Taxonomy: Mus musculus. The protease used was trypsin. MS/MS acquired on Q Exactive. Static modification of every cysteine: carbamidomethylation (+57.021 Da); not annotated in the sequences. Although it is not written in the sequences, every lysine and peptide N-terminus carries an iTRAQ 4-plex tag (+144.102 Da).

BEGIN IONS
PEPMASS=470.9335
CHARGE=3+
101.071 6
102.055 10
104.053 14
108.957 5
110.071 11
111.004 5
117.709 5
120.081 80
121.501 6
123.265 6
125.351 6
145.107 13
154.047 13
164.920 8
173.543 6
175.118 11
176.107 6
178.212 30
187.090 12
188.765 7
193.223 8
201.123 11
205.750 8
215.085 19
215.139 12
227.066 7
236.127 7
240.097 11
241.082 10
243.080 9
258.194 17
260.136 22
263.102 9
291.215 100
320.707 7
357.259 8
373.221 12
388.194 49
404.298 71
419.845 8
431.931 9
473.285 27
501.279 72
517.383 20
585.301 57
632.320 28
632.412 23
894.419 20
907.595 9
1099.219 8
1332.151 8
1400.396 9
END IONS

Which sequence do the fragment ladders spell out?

The precursor sits at m/z 470.9335 with charge 3+, so the neutral mass is 1409.779 Da.

y ladder, starting at 19.018 for water plus a proton, read from the C-terminus:
y1 291.215: +272.197 = K(+144.10)
y2 404.298: +113.083 = L/I
y3 517.383: +113.085 = L/I
y4 632.412: +115.029 = D
Last y -> MH+ (whole peptide): 778.37 = an unread stretch

b ions, from the N-terminus, starting at a proton (1.007):
b1 260.136: +259.129 = D with the terminal +144.10
b2 388.194: +128.058 = Q
b3 501.279: +113.085 = L/I
b4 632.320: +131.041 = M
b6 894.419: +262.099 = a gap consistent with D + F, or M + M
Last b ion to whole peptide (MH+, less water): 498.36 = an unread stretch

From b 632.320, y 632.412 and the neutral mass: 147.06 = F

Matched peptide: DQLMFDLLK. Calculated mass: 1409.783 Da. These steps cannot tell L from I.

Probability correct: 99%
Fragment ions:
m/z 291.215: y1
m/z 404.298: y2
m/z 517.383: y3
m/z 632.412: y4
m/z 260.136: b1
m/z 388.194: b2
m/z 501.279: b3
m/z 632.320: b4
m/z 894.419: b6
m/z 473.285: a3
m/z 263.102: FD internal
m/z 101.071: immonium Q
m/z 104.053: immonium M
m/z 120.081: immonium F